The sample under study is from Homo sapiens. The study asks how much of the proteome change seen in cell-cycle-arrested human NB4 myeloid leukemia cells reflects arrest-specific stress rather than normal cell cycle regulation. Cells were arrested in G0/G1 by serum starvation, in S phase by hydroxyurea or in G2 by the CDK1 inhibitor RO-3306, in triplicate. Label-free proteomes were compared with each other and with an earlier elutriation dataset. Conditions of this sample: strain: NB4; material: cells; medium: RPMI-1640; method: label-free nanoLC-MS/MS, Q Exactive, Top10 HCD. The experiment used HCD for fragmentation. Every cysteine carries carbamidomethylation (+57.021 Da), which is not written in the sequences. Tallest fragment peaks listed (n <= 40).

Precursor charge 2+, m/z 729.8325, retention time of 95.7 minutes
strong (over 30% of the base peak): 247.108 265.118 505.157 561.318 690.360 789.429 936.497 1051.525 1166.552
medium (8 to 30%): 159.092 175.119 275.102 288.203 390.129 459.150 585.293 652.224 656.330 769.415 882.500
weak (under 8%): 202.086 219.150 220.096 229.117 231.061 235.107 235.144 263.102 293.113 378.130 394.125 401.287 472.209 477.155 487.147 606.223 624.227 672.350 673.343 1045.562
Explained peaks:
- 175.12: y1
- 288.20: y2
- 401.29: y3
- 561.32: y4
- 690.36: y5
- 789.43: y6
- 936.50: y7
- 1051.53: y8
- 1166.55: y9
- 293.11: b2
- 672.35: y5-H2O
- 275.10: b2-H2O
- 390.13: b3-H2O
- 505.16: b4-H2O
- 652.22: b5-H2O
- 265.12: a2
- 229.12: int(VE)
- 231.06: int(DD)
- 235.11: int(DF-CO)
- 263.10: int(DF)
- 378.13: int(DDF)
- 394.13: int(YDD)
ID: EYDDFVECLLR (prob. 99%)
Modified residues: only the fixed ones | Precursor mass error: +0.5 ppm | Share of listed intensity explained: 77% | Bond coverage: 9 of 10 | Source protein: NADH dehydrogenase [ubiquinone] iron-sulfur protein 5 (NDUFS5, O43920) | Location: 59-69 | Species: Homo sapiens | Neutral mass: 1457.650 Da | Order not fixed by the main ion series: E1-Y2